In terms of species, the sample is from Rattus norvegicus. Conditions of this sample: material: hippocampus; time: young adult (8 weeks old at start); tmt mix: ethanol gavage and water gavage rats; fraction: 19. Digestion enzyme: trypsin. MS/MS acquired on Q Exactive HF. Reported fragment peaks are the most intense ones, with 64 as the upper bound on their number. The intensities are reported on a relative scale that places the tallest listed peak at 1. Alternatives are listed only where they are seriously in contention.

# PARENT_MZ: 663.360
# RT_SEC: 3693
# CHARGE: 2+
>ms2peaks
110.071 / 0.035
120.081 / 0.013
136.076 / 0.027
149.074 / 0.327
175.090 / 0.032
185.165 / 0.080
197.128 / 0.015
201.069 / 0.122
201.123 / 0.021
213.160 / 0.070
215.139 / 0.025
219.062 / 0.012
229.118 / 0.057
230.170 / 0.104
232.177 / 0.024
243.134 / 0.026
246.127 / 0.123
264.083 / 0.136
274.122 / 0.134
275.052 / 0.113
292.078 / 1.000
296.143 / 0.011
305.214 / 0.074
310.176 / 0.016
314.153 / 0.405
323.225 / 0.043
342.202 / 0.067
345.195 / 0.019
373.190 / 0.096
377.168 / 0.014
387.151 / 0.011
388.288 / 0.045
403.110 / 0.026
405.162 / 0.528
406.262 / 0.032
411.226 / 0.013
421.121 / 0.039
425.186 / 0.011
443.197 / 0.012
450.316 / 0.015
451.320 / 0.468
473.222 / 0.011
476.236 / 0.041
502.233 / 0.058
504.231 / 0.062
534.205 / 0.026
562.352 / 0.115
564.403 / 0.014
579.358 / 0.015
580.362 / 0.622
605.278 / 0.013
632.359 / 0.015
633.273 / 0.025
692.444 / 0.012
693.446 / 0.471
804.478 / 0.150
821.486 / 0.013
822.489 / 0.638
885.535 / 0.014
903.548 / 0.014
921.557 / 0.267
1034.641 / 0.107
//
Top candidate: MC[Carbamidomethyl]LVEIEK[TMTpro], probability 0.99
PTMs: carbamidomethylation on C2 and a TMTpro tag on K8
Formula: C51[13C]7H101N11[15N]2O17S2
Explained intensity: 77%
Backbone bonds with an ion: 6 of 7
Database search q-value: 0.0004
Protein match: NADH-ubiquinone oxidoreductase 75 kDa subunit, mitochondrial (Ndufs1, Q66HF1)
Taxon: Rattus norvegicus
Peak assignments: int(LV-CO) 185.165 | int(VE-CO) 201.123 | int(LV) 213.160 | int(EI-CO) 215.139 | int(VE) 229.118 | int(EI) 243.134 | int(C[Carbamidomethyl]L-CO) 246.127 | a2 264.083 | int(C[Carbamidomethyl]L) 274.122 | b2 292.078 | cleaved tag 305.214 | int(LVE) 342.202 | int(C[Carbamidomethyl]LV) 373.190 | a3 377.168 | b3-H2O 387.151 | b3 405.162 | y1 451.320 | a4 476.236 | int(C[Carbamidomethyl]LVE) 502.233 | b4 504.231 | y2-H2O 562.352 | y2 580.362 | a5 605.278 | b5 633.273 | y3 693.446 | y4-H2O 804.478 | y4 822.489 | y5-H2O 903.548 | y5 921.557 | y6 1034.641